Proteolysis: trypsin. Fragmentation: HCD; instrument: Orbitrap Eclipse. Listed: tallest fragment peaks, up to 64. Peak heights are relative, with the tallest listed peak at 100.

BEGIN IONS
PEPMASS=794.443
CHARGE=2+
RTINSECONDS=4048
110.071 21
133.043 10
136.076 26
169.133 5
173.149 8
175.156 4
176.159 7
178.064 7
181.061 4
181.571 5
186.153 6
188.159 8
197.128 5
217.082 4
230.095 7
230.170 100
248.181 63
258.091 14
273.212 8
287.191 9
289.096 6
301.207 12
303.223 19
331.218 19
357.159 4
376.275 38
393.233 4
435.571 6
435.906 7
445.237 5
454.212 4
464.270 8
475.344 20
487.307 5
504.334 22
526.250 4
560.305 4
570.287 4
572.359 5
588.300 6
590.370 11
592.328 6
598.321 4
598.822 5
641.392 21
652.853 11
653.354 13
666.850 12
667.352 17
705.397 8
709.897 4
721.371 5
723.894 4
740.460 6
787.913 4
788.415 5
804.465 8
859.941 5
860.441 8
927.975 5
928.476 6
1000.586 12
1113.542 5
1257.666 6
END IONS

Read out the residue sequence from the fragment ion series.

Precursor m/z 794.443 at 2+ works out to 1586.871 Da neutral mass.

For the y series, read from the C-terminus and start from water plus a proton (19.018):
y1 376.275: +357.257 = K(+229.16)
y2 475.344: +99.069 = V
y3 590.370: +115.026 = D
y4 705.397: +115.027 = D
y5 804.465: +99.068 = V
y7 1000.586: +196.121 = a mass that would fit P + V
y9 1257.666: +257.080 = a mass that would fit C(+57.02) + P
From: last y ion; to: whole peptide (MH+); difference: 330.21 = T with the terminal +229.16

The b ions, taken from the N-terminus, build up from a proton (1.007):
b1 331.218: +330.211 = T with the terminal +229.16
b3 588.300: +257.082 = a mass that would fit C(+57.02) + P, or E + Q
b ion 1113.542: +525.242 = a stretch that the mass alone does not identify
Remainder from the last b ion to MH+ minus water: 456.33 = a mass that would fit K(+229.16) + V

These singly charged ions give only part of the sequence: (+229.16)-T(257.082 Da)(196.121 Da)VDDVK(+229.16).

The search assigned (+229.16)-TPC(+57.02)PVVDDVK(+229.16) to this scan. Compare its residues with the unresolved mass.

Gap 257.082 -> PC(+57.02) (257.083)
Gap 196.121 -> PV (196.121)
Its calculated mass is 1586.874 Da, and the precursor gives 1586.871.

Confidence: 99%
Fragment annotation: 133.043: C(cam) immonium, 230.170: intact tag, 303.223: a(1), 331.218: b(1), 357.159: internal C(+57.02)PV, 376.275: y(1), 454.212: internal PC(+57.02)PV, 475.344: y(2), 526.250: internal PVVDD, 560.305: a(3), 570.287: b(3)-H2O, 572.359: y(3)-H2O, 588.300: b(3), 590.370: y(3), 705.397: y(4), 804.465: y(5), 1000.586: y(7), 1113.542: b(8), 1257.666: y(9)